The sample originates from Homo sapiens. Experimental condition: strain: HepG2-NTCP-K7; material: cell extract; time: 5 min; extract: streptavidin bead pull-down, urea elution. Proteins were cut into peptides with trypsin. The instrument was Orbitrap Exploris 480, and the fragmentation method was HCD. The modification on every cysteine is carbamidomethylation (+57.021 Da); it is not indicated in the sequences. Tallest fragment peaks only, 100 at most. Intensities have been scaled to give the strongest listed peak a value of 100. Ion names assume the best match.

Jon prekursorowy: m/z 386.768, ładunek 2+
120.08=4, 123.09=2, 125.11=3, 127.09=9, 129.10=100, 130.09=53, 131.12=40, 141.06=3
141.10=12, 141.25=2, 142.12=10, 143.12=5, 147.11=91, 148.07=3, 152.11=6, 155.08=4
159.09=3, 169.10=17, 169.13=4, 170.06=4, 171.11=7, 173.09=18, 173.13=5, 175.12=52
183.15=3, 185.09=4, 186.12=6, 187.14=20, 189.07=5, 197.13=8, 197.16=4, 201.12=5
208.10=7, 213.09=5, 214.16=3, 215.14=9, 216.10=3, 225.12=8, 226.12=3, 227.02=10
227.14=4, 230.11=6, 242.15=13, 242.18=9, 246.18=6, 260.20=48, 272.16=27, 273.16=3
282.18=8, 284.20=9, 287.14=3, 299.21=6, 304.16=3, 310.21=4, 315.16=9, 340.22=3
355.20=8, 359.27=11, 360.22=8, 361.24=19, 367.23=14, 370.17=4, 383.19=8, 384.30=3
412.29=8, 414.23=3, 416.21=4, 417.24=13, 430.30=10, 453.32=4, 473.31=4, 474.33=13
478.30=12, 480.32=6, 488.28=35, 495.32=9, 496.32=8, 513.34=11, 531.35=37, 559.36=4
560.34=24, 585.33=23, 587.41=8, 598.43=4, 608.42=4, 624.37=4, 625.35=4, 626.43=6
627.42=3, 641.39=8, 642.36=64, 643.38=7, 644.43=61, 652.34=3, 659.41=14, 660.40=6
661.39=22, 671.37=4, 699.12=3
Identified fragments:
y1 +K 147.11
y2 +L 260.20
y3 +T 361.24
y4 +L 474.33
y5 +L 587.41
y6 +G 644.43
b2 +KG 186.12
b3 +L 299.21
b4 +L 412.29
b5 +T 513.34
b6 +L 626.43
y1-H2O 129.10
y1-NH3 130.09
y2-H2O 242.18
b2-NH3 169.10
b3-NH3 282.18
b5-H2O 495.32
b5-NH3 496.32
b6-H2O 608.42
a6 598.43
int. GLL 284.20
Hits:
- KGLLTLK [0.65]
- KGLLLTK [0.10]